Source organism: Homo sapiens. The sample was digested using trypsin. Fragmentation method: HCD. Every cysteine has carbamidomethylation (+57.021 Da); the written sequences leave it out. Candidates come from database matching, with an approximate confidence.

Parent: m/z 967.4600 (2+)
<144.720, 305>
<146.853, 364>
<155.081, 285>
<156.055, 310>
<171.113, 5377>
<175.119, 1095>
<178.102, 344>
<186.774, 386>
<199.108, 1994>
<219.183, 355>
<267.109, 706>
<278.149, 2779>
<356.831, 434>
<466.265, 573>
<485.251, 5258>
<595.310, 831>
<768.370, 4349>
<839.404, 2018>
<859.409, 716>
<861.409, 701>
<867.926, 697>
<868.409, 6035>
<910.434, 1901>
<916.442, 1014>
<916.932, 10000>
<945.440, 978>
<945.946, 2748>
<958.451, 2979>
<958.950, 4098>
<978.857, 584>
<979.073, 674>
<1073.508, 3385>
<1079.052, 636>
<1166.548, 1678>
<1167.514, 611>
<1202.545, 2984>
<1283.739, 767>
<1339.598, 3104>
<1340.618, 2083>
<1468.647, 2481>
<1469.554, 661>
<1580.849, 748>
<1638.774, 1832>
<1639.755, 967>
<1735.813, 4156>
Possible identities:
* TPPGLQ(deam)HEYAAPADYFR	99%
Monoisotopic mass: 1932.9006 Da; Share of listed intensity explained: 80%; Bond coverage: 11 of 16; Precursor neutral mass: 1932.905 Da
Peak annotations: 916.932 y16^2+; 868.409 y15^2+; 171.113 a2; 485.251 y3; 768.370 y6; 1735.813 y15; 958.950 precursor-NH3^2+; 1073.508 y9; 1339.598 y11; 1202.545 y10; 958.451 precursor-H2O^2+; 278.149 b3-H2O; 1468.647 y12; 839.404 y7; 199.108 b2; 910.434 y8; 1166.548 b11; 175.119 y1; 595.310 b6; 859.409 y15-H2O^2+; 267.109 int(Q(deam)H); 861.409 b8; 466.265 b5; 155.081 int(PG)